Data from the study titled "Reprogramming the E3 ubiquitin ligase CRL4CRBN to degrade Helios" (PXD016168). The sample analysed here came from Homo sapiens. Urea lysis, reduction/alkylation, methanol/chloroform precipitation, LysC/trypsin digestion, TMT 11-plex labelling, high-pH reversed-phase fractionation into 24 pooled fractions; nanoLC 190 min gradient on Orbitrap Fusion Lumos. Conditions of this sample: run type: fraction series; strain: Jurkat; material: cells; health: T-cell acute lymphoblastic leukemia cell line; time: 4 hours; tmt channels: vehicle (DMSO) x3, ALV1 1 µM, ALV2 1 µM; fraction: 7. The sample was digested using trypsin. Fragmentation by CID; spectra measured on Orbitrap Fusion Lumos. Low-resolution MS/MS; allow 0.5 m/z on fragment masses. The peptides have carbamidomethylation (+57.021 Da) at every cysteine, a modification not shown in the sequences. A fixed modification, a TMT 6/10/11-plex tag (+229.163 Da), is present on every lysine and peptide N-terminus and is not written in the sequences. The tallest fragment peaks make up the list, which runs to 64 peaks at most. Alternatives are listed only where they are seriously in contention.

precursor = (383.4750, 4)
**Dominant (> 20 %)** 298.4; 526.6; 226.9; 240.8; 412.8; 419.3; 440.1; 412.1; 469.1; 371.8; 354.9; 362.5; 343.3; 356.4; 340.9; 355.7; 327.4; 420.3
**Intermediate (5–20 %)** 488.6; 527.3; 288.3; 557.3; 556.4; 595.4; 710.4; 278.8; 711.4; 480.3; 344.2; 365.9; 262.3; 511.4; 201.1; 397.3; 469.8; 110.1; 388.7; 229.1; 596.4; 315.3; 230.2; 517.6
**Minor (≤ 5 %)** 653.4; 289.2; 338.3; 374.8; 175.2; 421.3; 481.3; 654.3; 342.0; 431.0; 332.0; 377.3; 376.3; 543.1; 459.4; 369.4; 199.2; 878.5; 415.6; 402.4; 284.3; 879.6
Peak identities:
175.2	y1 +R
288.3	y2 +L
419.3	y3 +M
556.4	y4 +H
278.8	y4 2+
653.4	y5 +P
327.4	y5 2+
710.4	y6 +G
355.7	y6 2+
412.1	y7 2+ +L
469.1	y8 2+ +L
526.6	y9 2+ +D
343.3	b1 +L
480.3	b2 +H
240.8	b2 2+
595.4	b3 +D
298.4	b3 2+
354.9	b4 2+ +L
878.5	b6 +LG
440.1	b6 2+
488.6	b7 2+ +P
371.8	b8 3+ +H
315.3	a1
110.1	H immonium
596.4	b3 isotope
Likeliest peptide: LHDLLGPHMLR (prob. 0.99)
Calculated mass: 1529.8703 Da
Precursor error: +0.4 ppm
Explained intensity: 62%
Bonds covered: 10 of 10
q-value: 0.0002
Precursor neutral mass: 1529.871 Da
Order not shown by the fragments: none